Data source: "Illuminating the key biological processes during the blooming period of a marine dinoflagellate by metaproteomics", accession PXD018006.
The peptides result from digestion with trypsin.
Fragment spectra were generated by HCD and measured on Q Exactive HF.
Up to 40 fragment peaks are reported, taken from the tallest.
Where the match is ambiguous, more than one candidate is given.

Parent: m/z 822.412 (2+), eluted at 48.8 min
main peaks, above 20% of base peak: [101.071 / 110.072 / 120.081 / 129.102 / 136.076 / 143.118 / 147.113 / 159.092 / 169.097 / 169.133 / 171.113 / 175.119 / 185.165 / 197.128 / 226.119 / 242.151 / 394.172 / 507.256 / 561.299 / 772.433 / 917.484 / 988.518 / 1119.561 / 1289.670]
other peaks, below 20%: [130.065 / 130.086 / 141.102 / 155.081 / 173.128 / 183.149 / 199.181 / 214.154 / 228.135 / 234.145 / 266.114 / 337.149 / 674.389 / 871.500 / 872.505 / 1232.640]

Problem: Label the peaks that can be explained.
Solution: 175.119: y1+ +R, 561.299: y5+, 674.389: y6+ +I, 917.484: y8+ +GW, 988.518: y9+ +A, 1119.561: y10+ +M, 1232.640: y11+ +L, 1289.670: y12+ +G, 266.114: b3-H2O+, 337.149: b4-H2O+, 394.172: b5-H2O+, 507.256: b6-H2O+, 141.102: PA-CO internal, 143.118: GL-CO internal, 155.081: GP internal, 169.097: PA internal, 171.113: GL internal, 226.119: GPA internal, 242.151: AGL internal, 159.092: W immonium

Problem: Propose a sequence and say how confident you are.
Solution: EGPAGLMAGWIPTSTR (almost certain, 99%)

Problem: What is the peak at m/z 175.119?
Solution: For m/z 175.119, the assignment is y1+: the last residue (R), charge 1+.

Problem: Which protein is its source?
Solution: Mitochondrial 2-oxoglutarate/malate carrier protein (PCOR1329_LOCUS76855, A0ABN9XIA0, Prorocentrum cordatum), residues 160 to 175.